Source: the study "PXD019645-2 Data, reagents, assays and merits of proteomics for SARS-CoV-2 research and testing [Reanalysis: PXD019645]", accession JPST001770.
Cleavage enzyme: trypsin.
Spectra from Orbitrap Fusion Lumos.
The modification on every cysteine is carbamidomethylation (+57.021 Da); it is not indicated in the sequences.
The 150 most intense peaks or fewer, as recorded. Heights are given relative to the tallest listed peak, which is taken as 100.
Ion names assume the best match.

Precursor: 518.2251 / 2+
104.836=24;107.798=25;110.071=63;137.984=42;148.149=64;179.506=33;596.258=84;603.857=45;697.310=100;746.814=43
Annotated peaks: 596.258 [y(4)], 697.310 [y(5) +T], 110.071 [immonium H]
Peptide candidates:
* NSHTFNCR	0.90
Modifications: only the fixed ones
Theoretical neutral mass: 1034.4352 Da
Error: +0.4 ppm
Neutral mass: 1034.436 Da
Order taken from the database: N1-H3, F5-R8